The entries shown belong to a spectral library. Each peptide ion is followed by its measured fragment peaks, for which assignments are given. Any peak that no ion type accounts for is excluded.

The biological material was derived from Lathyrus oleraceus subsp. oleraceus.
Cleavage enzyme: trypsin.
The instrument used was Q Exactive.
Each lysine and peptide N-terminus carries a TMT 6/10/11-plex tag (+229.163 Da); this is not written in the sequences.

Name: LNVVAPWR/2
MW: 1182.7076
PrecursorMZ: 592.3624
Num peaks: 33
112.087 7 imm R-NH3
141.102 4 int. AP-CO
158.092 10 y1-NH3
169.097 6 int. AP
175.119 54 y1
186.124 6 int. NV-CO
214.118 10 int. NV
230.170 82 whole tag
256.144 20 int. PW-CO
284.139 30 int. PW
313.187 7 int. NVV
315.259 21 a1
343.254 25 b1
344.172 20 y2-NH3
355.177 3 int. APW
361.198 3 y2
384.223 4 int. NVVA
429.302 6 a2
441.224 52 y3-NH3
457.298 59 b2
458.251 22 y3
512.261 18 y4-NH3
528.371 37 a3
529.288 16 y4
556.366 91 b3
627.438 7 a4
628.358 15 y5
655.434 73 b4
698.476 4 a5
726.471 60 b5
824.442 7 y7-NH3
841.469 31 y7
1183.715 100 precursor
Estimated confidence: firm

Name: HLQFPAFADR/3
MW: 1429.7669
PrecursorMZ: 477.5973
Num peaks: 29
110.072 12 imm H
112.087 3 imm R-NH3
120.081 75 imm F
141.102 12 int. PA-CO
158.092 10 y1-NH3
169.097 19 int. PA
175.119 38 y1
184.118 6 b1++
191.118 7 int. AF-CO
219.113 8 int. AF
230.170 59 whole tag
240.660 4 b2++
273.119 8 y2-NH3
316.166 11 int. FPA
334.139 5 int. FAD
339.234 28 a1
344.156 8 y3-NH3
361.183 5 y3
367.229 100 b1
387.201 4 int. PAFA
452.317 9 a2
480.313 50 b2
491.225 4 y4-NH3
508.252 18 y4
579.288 30 y5
580.377 8 a3
608.371 50 b3
659.314 3 y6-NH3
676.341 41 y6
Estimated confidence: firm

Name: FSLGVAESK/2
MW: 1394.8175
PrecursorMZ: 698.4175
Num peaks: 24
120.081 4 imm F
230.170 100 whole tag
341.221 3 int. LGVA
349.243 13 a1
376.275 22 y1
377.238 16 b1
436.276 5 a2
446.260 3 b2-H2O
463.308 21 y2
464.271 23 b2
549.360 5 a3
577.354 11 b3
592.350 6 y3
634.376 27 b4
663.389 11 y4
705.450 8 a5
733.447 14 b5
762.456 4 y5
804.484 8 b6
819.477 13 y6
932.561 6 y7
933.524 4 b7
1019.598 7 y8
1395.823 31 precursor
Estimated confidence: firm

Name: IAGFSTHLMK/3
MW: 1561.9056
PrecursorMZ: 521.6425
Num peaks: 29
110.072 100 imm H
120.081 15 imm F
211.119 2 int. TH-CO
223.155 9 int. HL-CO
230.170 44 whole tag
239.114 4 int. TH
251.150 7 int. HL
276.135 1 int. AGF
315.259 14 a1
326.147 1 int. STH
343.254 20 b1
352.200 3 int. THL
376.276 32 y1
386.297 2 a2
414.292 17 b2
463.261 2 b7-H2O++
471.313 37 b3
507.316 67 y2
590.387 19 a4
618.381 28 b4
620.400 40 y3
677.417 8 a5
687.403 16 b5-H2O
705.413 34 b5
757.459 11 y4
778.467 13 a6
788.451 20 b6-H2O
806.462 24 b6
858.512 1 y5
Estimated confidence: firm